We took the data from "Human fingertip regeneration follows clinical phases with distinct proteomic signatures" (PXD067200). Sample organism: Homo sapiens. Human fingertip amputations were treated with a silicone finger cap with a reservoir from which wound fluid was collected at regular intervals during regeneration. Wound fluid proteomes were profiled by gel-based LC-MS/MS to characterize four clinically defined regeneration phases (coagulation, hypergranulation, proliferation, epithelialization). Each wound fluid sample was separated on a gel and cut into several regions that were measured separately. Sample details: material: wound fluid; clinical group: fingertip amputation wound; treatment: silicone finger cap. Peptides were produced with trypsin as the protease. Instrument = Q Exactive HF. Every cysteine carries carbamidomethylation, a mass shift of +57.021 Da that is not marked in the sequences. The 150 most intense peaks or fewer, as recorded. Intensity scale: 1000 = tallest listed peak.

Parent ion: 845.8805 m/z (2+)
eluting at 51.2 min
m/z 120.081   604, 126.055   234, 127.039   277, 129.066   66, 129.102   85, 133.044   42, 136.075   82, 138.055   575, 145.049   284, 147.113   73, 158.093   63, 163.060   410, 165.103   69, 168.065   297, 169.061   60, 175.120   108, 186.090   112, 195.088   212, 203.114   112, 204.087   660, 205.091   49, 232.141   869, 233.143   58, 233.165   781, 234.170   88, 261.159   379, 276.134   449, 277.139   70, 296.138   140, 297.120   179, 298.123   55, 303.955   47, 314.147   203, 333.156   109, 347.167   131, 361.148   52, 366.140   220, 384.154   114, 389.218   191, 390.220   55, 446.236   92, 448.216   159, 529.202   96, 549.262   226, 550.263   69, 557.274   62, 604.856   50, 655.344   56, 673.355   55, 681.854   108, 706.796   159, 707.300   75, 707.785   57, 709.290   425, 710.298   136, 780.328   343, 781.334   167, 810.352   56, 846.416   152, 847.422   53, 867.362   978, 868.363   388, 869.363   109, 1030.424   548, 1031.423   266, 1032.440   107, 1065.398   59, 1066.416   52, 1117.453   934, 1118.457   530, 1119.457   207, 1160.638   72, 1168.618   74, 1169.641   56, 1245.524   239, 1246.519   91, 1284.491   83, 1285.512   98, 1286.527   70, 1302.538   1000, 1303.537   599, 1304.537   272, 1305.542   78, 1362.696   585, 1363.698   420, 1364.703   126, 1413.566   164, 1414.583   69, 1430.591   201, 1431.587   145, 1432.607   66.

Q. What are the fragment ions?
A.
  175.120 y1
  232.141 y2
  347.167 y3
  448.216 y4
  549.262 y5
  709.290 y6
  780.328 y7
  867.362 y8
  1030.424 y9
  1117.453 y10
  1245.524 y11
  1302.538 y12
  1430.591 y13
  261.159 b2
  389.218 b3
  446.236 b4
  158.093 y1-NH3
  1285.512 y12-NH3
  1413.566 y13-NH3
  706.796 y13-H2O^2
  557.274 b5-NH3
  233.165 a2
  276.134 internal FQ
  314.147 internal QGQ
  333.156 internal FQG
  120.081 immonium F
  133.044 immonium C(cam)
  136.075 immonium Y
  233.143 y2 13C
  234.170 a2 13C
  277.139 internal FQ 13C
  390.220 b3 13C
  550.263 y5 13C
  707.300 y13-H2O^2 13C
  710.298 y6 13C
  781.334 y7 13C
  868.363 y8 13C
  869.363 y8 13C2
  1031.423 y9 13C
  1118.457 y10 13C
  1119.457 y10 13C2
  1246.519 y11 13C
  1303.537 y12 13C
  1304.537 y12 13C2
  1305.542 y12 13C3
  1431.587 y13 13C

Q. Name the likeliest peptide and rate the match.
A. IFQGQSYSACTTDGR, probability 0.99

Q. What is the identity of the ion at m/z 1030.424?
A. At m/z 1030.424 the ion is y9, which denotes the last 9 residues (YSACTTDGR), charge 1+.

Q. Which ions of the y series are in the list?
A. y1, y2, y3, y4, y5, y6, y7, y8, y9, y10, y11, y12 and y13.

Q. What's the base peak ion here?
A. Peak at m/z 1302.538, assigned y12: the last 12 residues (GQSYSACTTDGR), charge 1+.

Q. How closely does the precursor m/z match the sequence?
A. Calculation gives m/z 845.8781, hence an error of +2.8 ppm.